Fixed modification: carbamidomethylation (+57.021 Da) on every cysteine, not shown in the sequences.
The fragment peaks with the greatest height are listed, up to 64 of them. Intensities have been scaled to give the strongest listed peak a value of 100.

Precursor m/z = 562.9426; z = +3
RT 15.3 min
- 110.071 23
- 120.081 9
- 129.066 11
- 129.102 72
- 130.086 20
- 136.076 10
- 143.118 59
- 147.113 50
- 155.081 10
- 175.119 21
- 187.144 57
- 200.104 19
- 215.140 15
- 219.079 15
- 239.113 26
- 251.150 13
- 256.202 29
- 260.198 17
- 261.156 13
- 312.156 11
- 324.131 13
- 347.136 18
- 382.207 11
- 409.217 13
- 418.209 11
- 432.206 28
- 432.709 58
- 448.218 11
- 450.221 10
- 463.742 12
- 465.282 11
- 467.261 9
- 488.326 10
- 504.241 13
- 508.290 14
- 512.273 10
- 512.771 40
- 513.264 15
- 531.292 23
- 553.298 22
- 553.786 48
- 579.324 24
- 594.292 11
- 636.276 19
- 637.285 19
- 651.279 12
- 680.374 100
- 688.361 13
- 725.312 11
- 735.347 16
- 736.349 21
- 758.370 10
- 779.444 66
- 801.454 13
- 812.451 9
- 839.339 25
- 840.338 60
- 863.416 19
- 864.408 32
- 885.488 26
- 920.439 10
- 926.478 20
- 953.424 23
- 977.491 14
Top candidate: TILHLTDNQM(+15.99)QDNK
Confidence: probable, 90%
Formula: C69H115N21O26S
Share of listed intensity explained: 19%
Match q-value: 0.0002
Observed mass: 1685.806 Da
Order taken from the database: T1-I2, L3-H4, L5-Q9, Q11-D12
Identified fragments: 129.102 [y1-H2O], 187.144 [a2], 147.113 [y1], 110.071 [H immonium], 130.086 [y1-NH3], 215.140 [b2], 261.156 [y2], 504.241 [y4], 651.279 [y5], 465.282 [b4]
Apparently also in the isolation window: GAAM(+15.99)VTAVAYR (2+), giving 129.066 [b2], 175.119 [y1], 200.104 [b3], 347.136 [b4], 409.217 [y3], 508.290 [y4], 579.324 [y5], 680.374 [y6], 779.444 [y7], 926.478 [y8]

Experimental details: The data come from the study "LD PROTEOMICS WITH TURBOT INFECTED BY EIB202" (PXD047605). Organism(s): Scophthalmus maximus. Sample details: material: liver lipid droplets; time: 48 hours post-injection; treatment: PBS injection (control). Proteolysis: trypsin. For these measurements the instrument was Q Exactive HF and fragmentation was done by HCD.